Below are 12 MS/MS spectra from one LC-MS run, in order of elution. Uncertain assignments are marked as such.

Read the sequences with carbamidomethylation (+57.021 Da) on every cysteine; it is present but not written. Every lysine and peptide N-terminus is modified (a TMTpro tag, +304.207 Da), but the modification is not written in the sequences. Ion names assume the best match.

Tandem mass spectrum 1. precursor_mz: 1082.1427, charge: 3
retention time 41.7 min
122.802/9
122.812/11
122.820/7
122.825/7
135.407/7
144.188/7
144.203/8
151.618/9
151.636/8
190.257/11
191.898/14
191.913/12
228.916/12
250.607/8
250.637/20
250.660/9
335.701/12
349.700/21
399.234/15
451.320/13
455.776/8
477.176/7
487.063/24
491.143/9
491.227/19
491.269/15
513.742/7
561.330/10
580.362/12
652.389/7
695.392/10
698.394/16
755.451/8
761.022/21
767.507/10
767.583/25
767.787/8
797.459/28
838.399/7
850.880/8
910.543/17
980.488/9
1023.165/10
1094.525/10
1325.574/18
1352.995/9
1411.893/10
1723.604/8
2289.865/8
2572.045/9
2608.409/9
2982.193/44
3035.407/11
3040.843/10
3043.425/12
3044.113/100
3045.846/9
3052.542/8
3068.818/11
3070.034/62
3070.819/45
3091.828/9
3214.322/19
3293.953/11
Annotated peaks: {"b3 2+": 349.70, "b4 2+": 399.23, "y1": 451.32, "b5 2+": 455.78, "b2": 561.33, "y2": 580.36, "y3": 695.39, "b3": 698.39, "b4": 797.46, "b12 2+": 838.40, "b5": 910.54, "y6-H3PO4": 980.49, "y7-H3PO4": 1094.53}
What it could be:
* QQHVISTEEGDM(+15.99)M(+15.99)ETNS(+79.97)TDDEK [uncertain]
* QQHVISTEEGDM(+15.99)M(+15.99)ETNST(+79.97)DDEK [uncertain]

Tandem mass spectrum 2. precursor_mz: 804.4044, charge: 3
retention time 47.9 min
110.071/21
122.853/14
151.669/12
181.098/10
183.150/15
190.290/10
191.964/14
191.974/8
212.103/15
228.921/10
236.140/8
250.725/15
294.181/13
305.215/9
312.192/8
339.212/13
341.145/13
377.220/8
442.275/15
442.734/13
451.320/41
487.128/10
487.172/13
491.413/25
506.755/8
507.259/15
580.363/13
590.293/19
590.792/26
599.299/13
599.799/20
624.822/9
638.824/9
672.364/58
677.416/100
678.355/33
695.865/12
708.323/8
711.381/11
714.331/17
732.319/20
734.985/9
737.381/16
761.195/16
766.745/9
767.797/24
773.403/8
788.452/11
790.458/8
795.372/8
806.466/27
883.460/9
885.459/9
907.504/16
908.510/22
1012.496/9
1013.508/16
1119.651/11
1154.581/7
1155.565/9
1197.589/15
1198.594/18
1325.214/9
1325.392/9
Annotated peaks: {"imm H": 110.07, "PLT-H2O internal": 294.18, "whole tag": 305.22, "PLT internal": 312.19, "y3 2+": 339.21, "EPN internal": 341.15, "b1": 442.28, "y1": 451.32, "b6 2+": 506.76, "y2": 580.36, "b3": 672.36, "y3": 677.42, "y4-H2O": 788.45, "y4": 806.47, "b5": 883.46, "y5": 907.50, "b6": 1012.50}
What it could be:
* HTEPNETT(+79.97)PLTEPEK [favoured]
* HTEPNET(+79.97)TPLTEPEK [outside chance]

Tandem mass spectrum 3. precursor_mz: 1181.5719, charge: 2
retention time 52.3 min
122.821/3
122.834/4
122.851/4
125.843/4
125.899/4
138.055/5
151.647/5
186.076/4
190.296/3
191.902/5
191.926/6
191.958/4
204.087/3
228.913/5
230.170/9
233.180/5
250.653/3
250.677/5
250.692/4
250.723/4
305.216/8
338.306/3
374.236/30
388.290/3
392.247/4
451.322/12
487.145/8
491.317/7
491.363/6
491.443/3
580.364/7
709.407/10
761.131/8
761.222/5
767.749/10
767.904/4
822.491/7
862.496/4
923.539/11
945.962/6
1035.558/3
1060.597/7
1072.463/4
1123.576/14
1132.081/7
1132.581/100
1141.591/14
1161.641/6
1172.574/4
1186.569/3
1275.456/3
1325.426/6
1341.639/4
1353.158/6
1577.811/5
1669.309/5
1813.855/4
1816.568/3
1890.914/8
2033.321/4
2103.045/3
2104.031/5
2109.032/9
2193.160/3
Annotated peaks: {"whole tag": 305.22, "y1": 451.32, "y2": 580.36, "y3": 709.41, "y4": 822.49, "y5": 923.54, "y14 2+": 945.96, "y6": 1060.60, "b7": 1072.46, "p-H3PO4 2+": 1132.58, "y7": 1161.64, "p-H2O 2+": 1172.57, "b10-H3PO4": 1341.64, "y11": 1577.81, "b14-H3PO4": 1813.86, "y14": 1890.91}
What it could be:
* S(+79.97)PSESAEETHTLEEK [secure]
Modified residues: phosphorylation on S1
Bond coverage: 10 of 14
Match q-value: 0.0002

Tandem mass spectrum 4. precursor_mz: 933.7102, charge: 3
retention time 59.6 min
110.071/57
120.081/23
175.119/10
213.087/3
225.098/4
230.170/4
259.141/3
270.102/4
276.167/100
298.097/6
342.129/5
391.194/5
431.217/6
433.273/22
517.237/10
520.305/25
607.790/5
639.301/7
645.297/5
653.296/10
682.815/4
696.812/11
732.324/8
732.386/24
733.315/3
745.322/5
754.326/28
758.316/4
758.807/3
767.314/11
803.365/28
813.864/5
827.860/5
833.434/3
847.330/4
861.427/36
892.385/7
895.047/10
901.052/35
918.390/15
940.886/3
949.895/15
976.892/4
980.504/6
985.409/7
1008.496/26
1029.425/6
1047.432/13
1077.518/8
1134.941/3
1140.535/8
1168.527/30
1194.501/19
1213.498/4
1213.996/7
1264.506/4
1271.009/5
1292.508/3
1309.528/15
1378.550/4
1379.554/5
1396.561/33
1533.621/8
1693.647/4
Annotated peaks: {"imm H": 110.07, "imm F": 120.08, "y1": 175.12, "PD internal": 213.09, "HS internal": 225.10, "y2-NH3": 259.14, "CH-CO internal": 270.10, "y2": 276.17, "CH internal": 298.10, "PDE internal": 342.13, "y3": 391.19, "b1": 433.27, "y5-H3PO4": 517.24, "b2": 520.31, "y6-H3PO4": 645.30, "b8 2+": 653.30, "b9 2+": 696.81, "y7-H3PO4": 732.32, "b4": 732.39, "b10-H2O 2+": 745.32, "b10 2+": 754.33, "y14-H3PO4 2+": 767.31, "y8-H3PO4": 803.37, "b11 2+": 827.86, "a5": 833.43, "y15-H3PO4 2+": 847.33, "b5": 861.43, "b12 2+": 892.39, "p-H3PO4 3+": 901.05, "y9-H3PO4": 918.39, "b13-H2O 2+": 940.89, "b13 2+": 949.90, "b14-NH3 2+": 976.89, "a6": 980.50, "b14 2+": 985.41, "b6": 1008.50, "y10-H3PO4": 1047.43, "y20-H3PO4 2+": 1134.94, "a7": 1140.54, "b7": 1168.53, "y11-H3PO4": 1194.50, "b19-H3PO4 2+": 1213.50, "b19-H3PO4 2+ isotope": 1214.00, "y12-H3PO4": 1309.53, "y13-H3PO4": 1396.56, "y14-H3PO4": 1533.62, "y15-H3PO4": 1693.65}
What it could be:
* QSPDEFCHSDFEDASQGS(+79.97)DTR [probable]
Modified residues: phosphorylation on S18
Bond coverage: 16 of 20
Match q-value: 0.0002

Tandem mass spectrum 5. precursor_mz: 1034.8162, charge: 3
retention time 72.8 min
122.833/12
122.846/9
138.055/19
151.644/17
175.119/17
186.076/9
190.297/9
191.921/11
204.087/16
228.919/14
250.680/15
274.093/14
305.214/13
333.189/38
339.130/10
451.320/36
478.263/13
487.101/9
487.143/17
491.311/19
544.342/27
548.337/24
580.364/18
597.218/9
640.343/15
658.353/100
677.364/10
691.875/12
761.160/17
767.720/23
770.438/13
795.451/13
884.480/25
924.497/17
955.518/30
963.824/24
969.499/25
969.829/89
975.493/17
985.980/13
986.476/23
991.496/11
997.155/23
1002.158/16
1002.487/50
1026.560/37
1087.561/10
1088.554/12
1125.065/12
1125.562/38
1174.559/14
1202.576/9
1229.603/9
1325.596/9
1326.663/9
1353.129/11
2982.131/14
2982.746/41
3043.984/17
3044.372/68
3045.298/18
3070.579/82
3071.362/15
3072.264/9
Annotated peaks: {"y1": 175.12, "whole tag": 305.21, "y3": 333.19, "b3": 548.34, "y6-H2O": 640.34, "y6": 658.35, "b10-H3PO4 2+": 677.36, "p-H3PO4 3+": 1002.16, "p-H3PO4 3+ isotope": 1002.49, "y13": 1229.60, "y14": 1326.66}
What it could be:
* TAAPS(+79.97)PDRRDSAS(+79.97)PGAASGLDPLDSAR [uncertain]
* TAAPS(+79.97)PDRRDS(+79.97)ASPGAASGLDPLDSAR [outside chance]

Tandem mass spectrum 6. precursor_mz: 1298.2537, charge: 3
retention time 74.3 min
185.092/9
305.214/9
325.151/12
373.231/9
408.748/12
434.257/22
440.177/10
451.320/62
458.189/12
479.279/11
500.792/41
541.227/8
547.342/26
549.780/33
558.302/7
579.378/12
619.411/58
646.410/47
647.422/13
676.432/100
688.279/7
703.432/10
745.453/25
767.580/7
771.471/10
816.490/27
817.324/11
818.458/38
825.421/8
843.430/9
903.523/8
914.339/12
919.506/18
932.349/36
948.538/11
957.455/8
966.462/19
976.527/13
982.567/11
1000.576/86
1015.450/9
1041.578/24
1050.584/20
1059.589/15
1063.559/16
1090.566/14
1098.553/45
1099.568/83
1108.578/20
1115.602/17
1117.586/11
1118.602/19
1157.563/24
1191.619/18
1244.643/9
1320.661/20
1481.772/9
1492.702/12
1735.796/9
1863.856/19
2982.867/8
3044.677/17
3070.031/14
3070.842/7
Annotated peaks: {"PS internal": 185.09, "whole tag": 305.21, "y4-H3PO4 2+": 373.23, "y5-H3PO4 2+": 408.75, "b1": 434.26, "y1": 451.32, "PSGSE internal": 458.19, "y7-H3PO4 2+": 500.79, "b2": 547.34, "y7 2+": 549.78, "y8-H3PO4 2+": 558.30, "y2": 579.38, "b3": 646.41, "y3": 676.43, "b4": 703.43, "y4-H3PO4": 745.45, "y5-H3PO4": 816.49, "b5": 818.46, "y4-H2O": 825.42, "y4": 843.43, "y6-H3PO4": 903.52, "b6": 919.51, "a7": 948.54, "y16-H3PO4 2+": 966.46, "b7": 976.53, "y7-H3PO4": 1000.58, "y16 2+": 1015.45, "b8": 1063.56, "y7": 1098.55, "y8-H3PO4": 1115.60, "b9": 1191.62, "y9-H3PO4": 1244.64, "b10": 1320.66, "b12": 1492.70, "b14": 1735.80, "b15": 1863.86}
What it could be:
* ELVGDTGSQEGDNEQPSGSETEEDPSAS(+79.97)PQK [secure]
Modified residues: phosphorylation on S28
Bond coverage: 18 of 30
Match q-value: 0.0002

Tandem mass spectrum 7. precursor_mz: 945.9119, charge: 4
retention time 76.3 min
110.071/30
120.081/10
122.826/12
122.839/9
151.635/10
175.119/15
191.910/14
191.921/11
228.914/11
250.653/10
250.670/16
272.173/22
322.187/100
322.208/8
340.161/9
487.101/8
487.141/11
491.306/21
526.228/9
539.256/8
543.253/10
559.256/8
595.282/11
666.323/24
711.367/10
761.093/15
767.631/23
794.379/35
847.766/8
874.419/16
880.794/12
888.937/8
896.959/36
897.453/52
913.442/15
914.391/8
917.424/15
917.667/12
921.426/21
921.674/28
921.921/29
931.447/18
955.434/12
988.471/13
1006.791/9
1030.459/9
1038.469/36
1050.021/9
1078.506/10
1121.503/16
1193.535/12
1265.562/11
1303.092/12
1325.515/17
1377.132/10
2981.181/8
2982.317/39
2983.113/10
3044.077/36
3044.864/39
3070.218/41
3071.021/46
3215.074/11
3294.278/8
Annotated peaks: {"imm H": 110.07, "imm F": 120.08, "y1": 175.12, "y2": 322.19, "b6 2+": 559.26, "y5": 595.28, "y6": 666.32, "y7": 794.38, "b13-H3PO4 2+": 874.42, "b13-H2O 2+": 914.39, "p-H3PO4 4+": 921.43, "p-H3PO4 4+ isotope": 921.67, "p-H3PO4 4+ 2nd isotope": 921.92, "y8": 931.45, "b15-H3PO4 2+": 988.47, "y20-H2O 2+": 1038.47, "y9": 1078.51, "y10": 1193.54, "b22-H3PO4 2+": 1303.09}
What it could be:
* T(+79.97)MTNERPEENTSAIDGAGEEADFHQASADFR [favoured]
* TMT(+79.97)NERPEENTSAIDGAGEEADFHQASADFR [outside chance]

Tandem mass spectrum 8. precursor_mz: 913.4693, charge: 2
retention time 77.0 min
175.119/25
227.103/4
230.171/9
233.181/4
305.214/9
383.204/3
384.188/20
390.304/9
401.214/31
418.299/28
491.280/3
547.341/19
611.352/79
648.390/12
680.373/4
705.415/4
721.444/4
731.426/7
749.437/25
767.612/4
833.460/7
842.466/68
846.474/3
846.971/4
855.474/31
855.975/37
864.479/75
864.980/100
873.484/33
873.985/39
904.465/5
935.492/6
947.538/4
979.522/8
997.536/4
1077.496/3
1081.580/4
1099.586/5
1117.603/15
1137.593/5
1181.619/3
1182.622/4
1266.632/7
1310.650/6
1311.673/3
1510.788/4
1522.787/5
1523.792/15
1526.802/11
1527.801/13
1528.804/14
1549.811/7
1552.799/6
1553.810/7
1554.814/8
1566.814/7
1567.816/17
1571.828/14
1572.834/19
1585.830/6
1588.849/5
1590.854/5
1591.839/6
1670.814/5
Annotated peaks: {"y1": 175.12, "PE internal": 227.10, "whole tag": 305.21, "y3-H2O": 383.20, "y3-NH3": 384.19, "a1": 390.30, "y3": 401.21, "b1": 418.30, "b2": 547.34, "y5": 611.35, "b3": 648.39, "y6-H3PO4": 680.37, "a4": 721.44, "b4-H2O": 731.43, "b4": 749.44, "p-H3PO4 2+": 864.48, "p-H3PO4 2+ isotope": 864.98, "p-H2O 2+": 904.47, "b6": 947.54, "y9-H3PO4": 979.52, "y9": 1077.50, "b8-H3PO4": 1117.60, "y11-H3PO4": 1181.62, "y11-H3PO4 isotope": 1182.62, "y12-H3PO4": 1310.65, "b11": 1522.79}
What it could be:
* LETTPTTS(+79.97)PLPER [secure]
Modified residues: phosphorylation on S8
Bond coverage: 9 of 12
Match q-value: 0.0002

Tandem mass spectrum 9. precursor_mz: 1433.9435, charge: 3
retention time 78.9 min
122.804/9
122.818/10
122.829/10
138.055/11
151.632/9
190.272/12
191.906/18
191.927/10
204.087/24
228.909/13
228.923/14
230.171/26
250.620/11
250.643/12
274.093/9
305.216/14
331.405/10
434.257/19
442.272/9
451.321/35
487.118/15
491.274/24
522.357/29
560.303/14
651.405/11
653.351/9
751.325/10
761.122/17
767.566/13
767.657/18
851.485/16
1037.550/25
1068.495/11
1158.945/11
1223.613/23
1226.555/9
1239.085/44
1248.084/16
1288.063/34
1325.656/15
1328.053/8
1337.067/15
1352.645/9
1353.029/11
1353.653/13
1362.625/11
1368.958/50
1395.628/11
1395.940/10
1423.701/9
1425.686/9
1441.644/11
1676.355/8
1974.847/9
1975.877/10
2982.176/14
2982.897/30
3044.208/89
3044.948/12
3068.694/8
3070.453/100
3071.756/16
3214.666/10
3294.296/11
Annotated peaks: {"whole tag": 305.22, "b1": 434.26, "y1": 451.32, "b2": 491.27, "y2": 522.36, "b3-H3PO4": 560.30, "y3": 651.41, "b7 2+": 751.33, "y5": 851.49, "y7": 1037.55, "y9": 1223.61, "y10": 1352.65, "y10 isotope": 1353.65, "y11": 1423.70, "b12-H3PO4": 1975.88}
What it could be:
* EGS(+79.97)S(+79.97)EKDEGEQEEEEGETEAEGEGEEAEAK [probable]
Modified residues: phosphorylation on S3 and phosphorylation on S4
Bond coverage: 11 of 29
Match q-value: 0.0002

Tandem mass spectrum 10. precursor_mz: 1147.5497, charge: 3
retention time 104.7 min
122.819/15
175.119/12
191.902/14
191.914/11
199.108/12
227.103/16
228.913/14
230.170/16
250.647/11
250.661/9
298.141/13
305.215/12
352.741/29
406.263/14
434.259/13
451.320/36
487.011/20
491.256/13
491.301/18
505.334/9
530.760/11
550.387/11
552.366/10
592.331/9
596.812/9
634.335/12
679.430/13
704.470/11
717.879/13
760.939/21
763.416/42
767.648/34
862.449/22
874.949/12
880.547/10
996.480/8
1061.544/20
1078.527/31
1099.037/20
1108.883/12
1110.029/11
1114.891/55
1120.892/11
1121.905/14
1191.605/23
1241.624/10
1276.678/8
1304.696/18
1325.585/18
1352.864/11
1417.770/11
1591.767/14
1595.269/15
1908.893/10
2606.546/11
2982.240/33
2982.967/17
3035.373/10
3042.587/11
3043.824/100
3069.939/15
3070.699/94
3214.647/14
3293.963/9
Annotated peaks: {"y1": 175.12, "whole tag": 305.22, "y3 2+": 352.74, "a1": 406.26, "b1": 434.26, "b3": 634.34, "y3": 704.47, "y11-H3PO4 2+": 717.88, "b5": 862.45, "b7": 1078.53, "p-H3PO4 3+": 1114.89, "b8": 1191.61, "y9-H3PO4": 1276.68, "b9": 1304.70, "b10": 1417.77, "b14": 1908.89}
What it could be:
* EAELDSELIIESCDASSASEES(+79.97)PKR [favoured]
* EAELDSELIIESCDASSAS(+79.97)EESPKR [outside chance]
* EAELDSELIIESCDASS(+79.97)ASEESPKR [outside chance]

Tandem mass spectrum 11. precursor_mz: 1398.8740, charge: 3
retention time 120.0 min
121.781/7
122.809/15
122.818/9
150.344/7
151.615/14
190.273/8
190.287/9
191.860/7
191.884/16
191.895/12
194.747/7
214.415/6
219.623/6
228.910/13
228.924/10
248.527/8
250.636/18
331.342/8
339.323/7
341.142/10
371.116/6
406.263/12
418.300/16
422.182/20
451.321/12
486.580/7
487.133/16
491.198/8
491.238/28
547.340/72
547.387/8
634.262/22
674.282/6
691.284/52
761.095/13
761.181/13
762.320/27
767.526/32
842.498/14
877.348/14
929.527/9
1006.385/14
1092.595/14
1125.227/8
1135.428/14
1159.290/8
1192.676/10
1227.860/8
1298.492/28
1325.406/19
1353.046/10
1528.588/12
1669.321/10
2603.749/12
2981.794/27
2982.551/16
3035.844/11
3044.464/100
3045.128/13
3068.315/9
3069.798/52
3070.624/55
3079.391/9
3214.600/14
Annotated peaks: {"b1": 418.30, "y3": 422.18, "b2": 547.34, "y5": 634.26, "y6": 691.28, "y7": 762.32, "b5": 842.50, "y8": 877.35, "b6": 929.53, "y9": 1006.39, "b7": 1092.60, "y10": 1135.43, "y11": 1298.49, "y13": 1528.59}
What it could be:
* IEPPTSYVS(+79.97)DGCADGEESDCLTEYEEDAGPDCSR [favoured]
* IEPPTSYVSDGCADGEES(+79.97)DCLTEYEEDAGPDCSR [outside chance]

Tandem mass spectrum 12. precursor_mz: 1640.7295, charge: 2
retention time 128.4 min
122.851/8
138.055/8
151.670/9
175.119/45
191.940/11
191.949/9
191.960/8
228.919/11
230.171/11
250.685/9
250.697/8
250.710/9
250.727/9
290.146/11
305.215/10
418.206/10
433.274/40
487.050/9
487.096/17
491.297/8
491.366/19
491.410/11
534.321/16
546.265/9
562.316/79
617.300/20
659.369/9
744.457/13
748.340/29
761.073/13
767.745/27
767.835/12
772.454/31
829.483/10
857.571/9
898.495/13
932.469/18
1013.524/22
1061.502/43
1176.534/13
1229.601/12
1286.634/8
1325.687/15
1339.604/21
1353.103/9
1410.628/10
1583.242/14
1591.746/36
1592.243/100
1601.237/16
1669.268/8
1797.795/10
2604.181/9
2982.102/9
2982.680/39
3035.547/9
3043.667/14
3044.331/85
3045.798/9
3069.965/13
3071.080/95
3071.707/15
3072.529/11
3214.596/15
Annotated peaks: {"y1": 175.12, "y2": 290.15, "whole tag": 305.22, "y3": 418.21, "b1": 433.27, "a2": 534.32, "y4": 546.27, "b2": 562.32, "y5": 617.30, "b3": 659.37, "a4": 744.46, "y6": 748.34, "b4": 772.45, "b5": 829.48, "b6-H3PO4": 898.50, "y8": 932.47, "b7-H3PO4": 1013.52, "y9": 1061.50, "y10": 1176.53, "b9-H3PO4": 1229.60, "b10-H3PO4": 1286.63, "y11": 1339.60, "y12": 1410.63, "p-H3PO4 2+": 1591.75, "p-H3PO4 2+ isotope": 1592.24, "y15": 1797.80}
What it could be:
* QEPLGS(+79.97)DSEGVNCLAYDEAIMAQQDR [probable]
* QEPLGSDS(+79.97)EGVNCLAYDEAIMAQQDR [outside chance]
Modified residues: phosphorylation on S6
Bond coverage: 17 of 25
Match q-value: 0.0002

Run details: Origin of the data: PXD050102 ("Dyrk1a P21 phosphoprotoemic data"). The biological source of the sample is Mus musculus. The study characterises knock-in mice carrying a human autism-linked Dyrk1a frameshift mutation (I48K) and tests whether early chronic lithium treatment rescues their phenotypes. Whole-brain phospho-proteomes were compared between wild-type and mutant mice, vehicle- or lithium-treated, at postnatal day 21. Only two fraction runs are deposited, so each run likely holds several conditions. Whole brains snap-frozen, trypsin-digested, fractionated by solid-phase extraction; phosphopeptides enriched by site-specific antibody immunoaffinity (protein A beads); LC-MS/MS on Orbitrap Fusion. Sample conditions: material: whole brain; time: postnatal day 21; extract: phosphopeptide immunoaffinity enrichment. Proteins were digested with trypsin. MS2 spectra: HCD, acquired on Orbitrap Fusion.